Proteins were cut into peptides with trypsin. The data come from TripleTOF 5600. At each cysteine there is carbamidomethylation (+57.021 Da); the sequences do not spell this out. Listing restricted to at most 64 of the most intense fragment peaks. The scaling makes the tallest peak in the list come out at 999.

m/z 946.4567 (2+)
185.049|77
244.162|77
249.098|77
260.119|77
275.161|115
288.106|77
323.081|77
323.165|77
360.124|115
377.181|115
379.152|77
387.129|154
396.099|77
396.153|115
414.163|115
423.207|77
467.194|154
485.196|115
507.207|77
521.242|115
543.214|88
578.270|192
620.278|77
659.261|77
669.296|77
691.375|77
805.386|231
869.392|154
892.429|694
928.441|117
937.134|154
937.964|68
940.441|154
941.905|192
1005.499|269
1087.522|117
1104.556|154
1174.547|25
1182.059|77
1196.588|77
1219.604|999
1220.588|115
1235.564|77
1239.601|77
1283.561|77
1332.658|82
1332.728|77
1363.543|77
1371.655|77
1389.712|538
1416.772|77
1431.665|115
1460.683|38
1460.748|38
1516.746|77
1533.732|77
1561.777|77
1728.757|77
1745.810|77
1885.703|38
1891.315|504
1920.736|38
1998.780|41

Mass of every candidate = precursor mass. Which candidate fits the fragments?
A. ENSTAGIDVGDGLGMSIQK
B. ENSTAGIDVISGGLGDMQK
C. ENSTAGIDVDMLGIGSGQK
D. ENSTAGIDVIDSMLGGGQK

The answer is B.

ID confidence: very high
Annotated peaks: b(4)-H2O+ at 414.163; b(5)-H2O+ at 485.196; y(4)+ at 521.242; b(6)-NH3+ at 543.214; y(5)+ at 578.270; y(8)+ at 805.386; b(9)-H2O+ at 869.392; y(9)+ at 892.429; y(10)+ at 1005.499; b(11)+ at 1087.522; y(11)+ at 1104.556; y(12)+ at 1219.604; y(13)+ at 1332.658; b(15)+ at 1371.655; y(14)+ at 1389.712; y(15)+ at 1460.748; y(16)+ at 1561.777; b(18)-NH3+ at 1728.757; b(18)+ at 1745.810